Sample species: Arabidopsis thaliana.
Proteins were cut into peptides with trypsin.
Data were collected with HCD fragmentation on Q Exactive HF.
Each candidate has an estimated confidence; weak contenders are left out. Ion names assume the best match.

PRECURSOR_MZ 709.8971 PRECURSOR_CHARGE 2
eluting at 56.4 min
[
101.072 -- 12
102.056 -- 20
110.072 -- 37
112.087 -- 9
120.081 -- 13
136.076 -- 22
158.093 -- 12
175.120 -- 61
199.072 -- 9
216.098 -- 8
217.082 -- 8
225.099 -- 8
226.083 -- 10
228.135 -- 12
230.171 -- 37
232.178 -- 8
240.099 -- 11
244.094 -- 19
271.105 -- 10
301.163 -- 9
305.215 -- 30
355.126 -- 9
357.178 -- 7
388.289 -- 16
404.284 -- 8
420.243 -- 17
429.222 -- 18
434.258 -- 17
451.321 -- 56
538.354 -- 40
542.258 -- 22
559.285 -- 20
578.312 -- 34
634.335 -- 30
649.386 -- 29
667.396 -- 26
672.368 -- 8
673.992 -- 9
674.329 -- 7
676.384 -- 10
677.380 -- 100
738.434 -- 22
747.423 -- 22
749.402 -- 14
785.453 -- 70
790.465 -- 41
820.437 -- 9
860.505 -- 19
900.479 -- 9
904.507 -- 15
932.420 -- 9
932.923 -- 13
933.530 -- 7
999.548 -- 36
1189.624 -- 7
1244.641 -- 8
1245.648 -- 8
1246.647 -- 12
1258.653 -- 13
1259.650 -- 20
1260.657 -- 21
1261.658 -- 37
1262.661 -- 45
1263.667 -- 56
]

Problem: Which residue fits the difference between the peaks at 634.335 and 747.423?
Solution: The step is 113.088; leucine or isoleucine (L/I) has residue mass 113.084 and matches it.

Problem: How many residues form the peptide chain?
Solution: The peptide is 10 residues long.

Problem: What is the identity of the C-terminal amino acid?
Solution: R = arginine.

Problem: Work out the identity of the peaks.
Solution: {"175.120": "y1", "559.285": "y5", "672.368": "y6", "785.453": "y7", "900.479": "y8", "999.548": "y9", "420.243": "b1", "634.335": "b3", "747.423": "b4", "860.505": "b5", "158.093": "y1-NH3", "542.258": "y5-NH3", "102.056": "Imm-E", "112.087": "Imm-R-NH3", "305.215": "whole tag"}

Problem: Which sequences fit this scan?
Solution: [TMTpro]-DVDLLPASER 99%

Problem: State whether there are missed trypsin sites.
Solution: No.

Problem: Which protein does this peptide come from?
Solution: Uncharacterized protein (AN1_LOCUS22180, A0A654G0V6), residues 310 to 319; the same sequence is also encoded elsewhere (other genes: 1).

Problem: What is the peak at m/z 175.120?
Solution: m/z 175.120 is due to y1, that is, the last residue (R), charge 1+.